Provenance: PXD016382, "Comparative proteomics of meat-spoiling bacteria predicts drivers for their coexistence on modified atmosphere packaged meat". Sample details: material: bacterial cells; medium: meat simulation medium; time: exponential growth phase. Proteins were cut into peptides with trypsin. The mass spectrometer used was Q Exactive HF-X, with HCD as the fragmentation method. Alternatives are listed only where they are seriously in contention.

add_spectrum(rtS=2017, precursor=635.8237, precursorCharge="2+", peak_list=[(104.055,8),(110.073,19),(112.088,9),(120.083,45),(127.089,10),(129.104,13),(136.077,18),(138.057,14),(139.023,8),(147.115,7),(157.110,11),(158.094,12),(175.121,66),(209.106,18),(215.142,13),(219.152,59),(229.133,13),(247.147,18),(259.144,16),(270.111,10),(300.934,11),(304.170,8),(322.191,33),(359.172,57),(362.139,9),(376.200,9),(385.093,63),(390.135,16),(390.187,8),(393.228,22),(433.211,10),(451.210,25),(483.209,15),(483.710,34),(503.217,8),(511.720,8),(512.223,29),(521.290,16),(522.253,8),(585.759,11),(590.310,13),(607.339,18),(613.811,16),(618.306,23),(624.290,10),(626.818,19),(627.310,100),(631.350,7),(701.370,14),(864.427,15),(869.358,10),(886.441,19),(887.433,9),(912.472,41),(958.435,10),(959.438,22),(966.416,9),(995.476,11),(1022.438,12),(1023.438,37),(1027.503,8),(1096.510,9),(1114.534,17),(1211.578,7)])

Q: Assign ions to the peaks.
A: 175.121 = y(1) +R, 912.472 = y(8), 1027.503 = y(9) +D, 1114.534 = y(10) +S, 359.172 = b(3) +RSD, 701.370 = b(7), 864.427 = b(8) +Y, 995.476 = b(9) +M, 1096.510 = b(10) +T, 157.110 = y(1)-H2O, 158.094 = y(1)-NH3, 259.144 = y(2)-NH3, 390.187 = y(3)-NH3, 626.818 = p-H2O^2+, 627.310 = p-NH3^2+, 104.055 = Imm-M, 112.088 = Imm-R-NH3, 136.077 = Imm-Y

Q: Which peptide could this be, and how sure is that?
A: RSDGATLYMTR [99%]
Probably co-isolated: VFGPDETM[+15.9949]SNR, charge 2, m/z 634.79; its peaks: 247.147 = b(2), 304.170 = b(3), 376.200 = y(3), 624.290 = y(5), 1022.438 = y(9)